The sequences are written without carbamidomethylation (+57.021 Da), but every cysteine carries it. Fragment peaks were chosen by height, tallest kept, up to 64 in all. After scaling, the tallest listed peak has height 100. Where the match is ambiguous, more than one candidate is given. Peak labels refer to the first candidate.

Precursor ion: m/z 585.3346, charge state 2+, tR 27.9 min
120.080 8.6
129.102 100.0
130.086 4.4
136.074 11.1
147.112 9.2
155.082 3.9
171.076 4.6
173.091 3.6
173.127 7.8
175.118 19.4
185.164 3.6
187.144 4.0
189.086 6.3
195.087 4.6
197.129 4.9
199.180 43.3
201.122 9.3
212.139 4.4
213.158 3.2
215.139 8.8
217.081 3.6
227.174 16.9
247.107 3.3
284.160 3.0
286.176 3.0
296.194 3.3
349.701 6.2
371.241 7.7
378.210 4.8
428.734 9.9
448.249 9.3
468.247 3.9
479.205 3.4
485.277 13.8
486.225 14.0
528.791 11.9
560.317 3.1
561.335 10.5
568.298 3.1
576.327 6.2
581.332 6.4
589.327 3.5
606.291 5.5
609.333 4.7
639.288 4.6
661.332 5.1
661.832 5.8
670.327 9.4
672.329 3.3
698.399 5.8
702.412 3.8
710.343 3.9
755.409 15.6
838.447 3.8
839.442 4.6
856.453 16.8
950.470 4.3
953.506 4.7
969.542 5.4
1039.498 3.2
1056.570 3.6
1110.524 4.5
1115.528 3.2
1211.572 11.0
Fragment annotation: 175.118 y1, 448.249 y4, 561.335 y5, 698.399 y6, 349.701 y6^2+, 755.409 y7, 378.210 y7^2+, 856.453 y8, 428.734 y8^2+, 969.542 y9, 485.277 y9^2+, 1056.570 y10, 528.791 y10^2+, 201.122 b2, 609.333 b6, 838.447 y8-H2O, 839.442 y8-NH3, 296.194 b3-H2O, 173.127 a2, 576.327 precursor-H2O^2+
Possible peptides:
1) LSLTGHISSVR	99%
Formula: C50H88N16O16
Organism: Caenorhabditis elegans
Observed mass: 1168.655 Da
Residues whose order the peaks leave open: S8-V10

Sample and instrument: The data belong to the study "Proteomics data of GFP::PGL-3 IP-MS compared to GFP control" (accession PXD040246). Organism of origin: Caenorhabditis elegans. Immunoprecipitation-mass spectrometry was used to identify protein components of PGL granules in heat-stressed Caenorhabditis elegans embryos. GFP::PGL-3 was pulled down with GFP-Trap beads from extracts of embryos grown at 26 °C and compared with a GFP-only control pull-down. Cleaved with trypsin. For these measurements the instrument was Orbitrap Exploris 480 and fragmentation was done by HCD.